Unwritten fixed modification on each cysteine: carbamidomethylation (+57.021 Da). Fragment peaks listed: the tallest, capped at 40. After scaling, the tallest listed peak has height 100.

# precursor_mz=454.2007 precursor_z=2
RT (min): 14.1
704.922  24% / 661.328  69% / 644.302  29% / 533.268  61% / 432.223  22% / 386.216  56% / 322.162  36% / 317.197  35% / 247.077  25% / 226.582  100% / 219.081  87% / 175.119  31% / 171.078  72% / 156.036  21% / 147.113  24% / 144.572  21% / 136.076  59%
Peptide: DMQTDAAR
Certainty: confident, 99%
Mods: none
Molecular formula: C34H58N12O15S
Theoretical neutral mass: 906.3865 Da
Intensity explained: 51%
From protein: Transmembrane 9 superfamily member 9 (TMN9, Q9C5N2)
Species: Arabidopsis thaliana
Peak identities: a2 = 219.081; y6 = 661.328; y5 = 533.268; y6-H2O++ = 322.162; y3 = 317.197; y1 = 175.119; y6-NH3 = 644.302; b2 = 247.077; y4 = 432.223

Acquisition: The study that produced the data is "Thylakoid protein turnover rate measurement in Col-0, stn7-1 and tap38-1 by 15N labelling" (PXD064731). The sample was prepared from Arabidopsis thaliana. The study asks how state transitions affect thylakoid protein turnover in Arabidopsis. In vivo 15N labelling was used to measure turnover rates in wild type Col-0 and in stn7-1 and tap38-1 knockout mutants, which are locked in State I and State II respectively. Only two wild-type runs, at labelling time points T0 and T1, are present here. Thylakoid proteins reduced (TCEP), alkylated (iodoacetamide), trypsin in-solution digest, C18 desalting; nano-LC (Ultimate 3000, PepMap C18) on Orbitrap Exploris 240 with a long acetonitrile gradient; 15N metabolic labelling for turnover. Conditions of this sample: strain: Col-0; genotype: wild type; treatment: 15N metabolic labelling. Digestion enzyme: trypsin. Tandem mass spectra were obtained on Orbitrap Exploris 240 by means of HCD fragmentation.